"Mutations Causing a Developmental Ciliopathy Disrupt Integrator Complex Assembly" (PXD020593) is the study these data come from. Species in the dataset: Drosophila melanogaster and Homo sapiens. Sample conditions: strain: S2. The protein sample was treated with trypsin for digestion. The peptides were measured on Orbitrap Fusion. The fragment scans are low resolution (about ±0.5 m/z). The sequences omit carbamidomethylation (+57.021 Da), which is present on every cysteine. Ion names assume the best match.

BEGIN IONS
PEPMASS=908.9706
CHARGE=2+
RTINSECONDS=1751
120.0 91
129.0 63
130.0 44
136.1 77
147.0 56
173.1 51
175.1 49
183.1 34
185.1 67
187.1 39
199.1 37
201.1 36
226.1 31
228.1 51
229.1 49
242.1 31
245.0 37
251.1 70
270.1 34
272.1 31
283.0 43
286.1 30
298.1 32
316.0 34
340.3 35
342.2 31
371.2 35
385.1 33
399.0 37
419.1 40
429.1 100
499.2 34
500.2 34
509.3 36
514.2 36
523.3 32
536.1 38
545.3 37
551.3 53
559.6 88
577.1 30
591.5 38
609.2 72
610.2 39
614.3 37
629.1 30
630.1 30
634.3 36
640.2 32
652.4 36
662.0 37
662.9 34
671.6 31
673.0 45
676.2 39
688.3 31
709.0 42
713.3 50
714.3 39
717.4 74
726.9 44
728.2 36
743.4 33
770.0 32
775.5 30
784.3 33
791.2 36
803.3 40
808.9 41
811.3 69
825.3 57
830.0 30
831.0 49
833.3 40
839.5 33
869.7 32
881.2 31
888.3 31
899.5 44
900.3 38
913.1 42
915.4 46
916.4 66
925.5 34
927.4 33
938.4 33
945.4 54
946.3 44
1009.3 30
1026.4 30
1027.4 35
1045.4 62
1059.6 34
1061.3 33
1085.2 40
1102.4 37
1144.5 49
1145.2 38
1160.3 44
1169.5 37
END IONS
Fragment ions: 429.1 (y4+), 916.4 (y8+), 1045.4 (y9+), 147.0 (y1+), 1144.5 (y10+), 803.3 (y7+), 245.0 (b2+), 523.3 (y9++), 629.1 (y11++)
Best match: EDLDSLVELTSWPGKK
How sure: 0.90
PTMs: none
Molecular formula: C81H129N19O28
Precursor mass error: +0.7 ppm
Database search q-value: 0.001
Organism: Drosophila melanogaster
Precursor neutral mass: 1815.927 Da